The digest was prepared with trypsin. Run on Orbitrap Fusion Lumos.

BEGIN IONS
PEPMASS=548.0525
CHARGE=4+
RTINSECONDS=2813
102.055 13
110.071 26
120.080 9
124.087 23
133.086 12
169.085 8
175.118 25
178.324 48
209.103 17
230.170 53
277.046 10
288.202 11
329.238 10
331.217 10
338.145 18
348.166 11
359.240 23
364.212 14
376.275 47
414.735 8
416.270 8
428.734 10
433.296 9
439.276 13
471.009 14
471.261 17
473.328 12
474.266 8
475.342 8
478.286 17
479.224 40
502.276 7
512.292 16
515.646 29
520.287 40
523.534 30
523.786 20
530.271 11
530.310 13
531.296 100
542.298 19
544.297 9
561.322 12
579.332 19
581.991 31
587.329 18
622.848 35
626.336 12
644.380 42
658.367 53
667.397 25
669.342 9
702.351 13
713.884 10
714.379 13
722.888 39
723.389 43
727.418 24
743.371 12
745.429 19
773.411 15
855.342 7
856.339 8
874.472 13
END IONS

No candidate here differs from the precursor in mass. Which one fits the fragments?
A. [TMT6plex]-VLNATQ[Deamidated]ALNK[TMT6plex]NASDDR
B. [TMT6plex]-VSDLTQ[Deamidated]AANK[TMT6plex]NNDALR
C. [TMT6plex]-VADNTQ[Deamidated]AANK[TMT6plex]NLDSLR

B, i.e. [TMT6plex]-VSDLTQ[Deamidated]AANK[TMT6plex]NNDALR. Counting the matched b and y ions gives 2 for A, 17 for B and 3 for C.

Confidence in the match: 98%
Assigned peaks: y1 175.118, intact tag 230.170, y2 288.202, b1 329.238, y3 359.240, b2 416.270, y4 474.266, y7^2+ 530.310, b3 531.296, y8^2+ 587.329, y9^2+ 622.848, b4 644.380, y10^2+ 658.367, y6 702.351, y11-H2O^2+ 713.884, y11-NH3^2+ 714.379, y11^2+ 722.888, y11^2+ iso1 723.389, b5-H2O 727.418, b5 745.429, y12^2+ 773.411, b6 874.472